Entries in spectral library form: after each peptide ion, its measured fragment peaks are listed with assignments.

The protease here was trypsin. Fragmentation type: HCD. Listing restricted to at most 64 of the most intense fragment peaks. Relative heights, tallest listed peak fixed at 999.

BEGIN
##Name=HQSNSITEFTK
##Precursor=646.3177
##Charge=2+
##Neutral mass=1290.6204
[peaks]
(106.879, 10),
(110.071, 62) [imm. H],
(128.106, 16),
(129.102, 39) [y(1)-H2O],
(130.086, 13) [y(1)-NH3],
(136.076, 32),
(144.621, 16),
(147.113, 58) [y(1)],
(155.092, 22),
(159.077, 15),
(159.092, 47),
(161.578, 23),
(161.591, 14),
(173.129, 17),
(175.119, 166),
(178.249, 25),
(178.264, 17),
(199.071, 16),
(216.098, 29),
(229.087, 16),
(229.128, 27),
(238.121, 15),
(248.160, 18) [y(2)],
(249.099, 24) [b(2)-NH3],
(262.140, 22),
(266.124, 55) [b(2)],
(287.136, 21),
(288.204, 19),
(326.973, 18),
(333.174, 19),
(383.243, 22),
(393.131, 18),
(395.228, 33) [y(3)],
(397.196, 19),
(401.182, 37),
(415.208, 68),
(432.235, 999),
(465.870, 18),
(472.221, 27),
(530.234, 25),
(560.762, 23),
(583.320, 65),
(625.318, 34) [y(5)],
(628.320, 29),
(629.306, 111),
(637.315, 34) [parent-H2O^2],
(764.967, 20),
(774.992, 19),
(897.408, 23) [b(8)],
(939.466, 24),
(1026.502, 77) [y(9)],
(1027.896, 22),
(1154.568, 36) [y(10)]
END
ID confidence: secure, 99%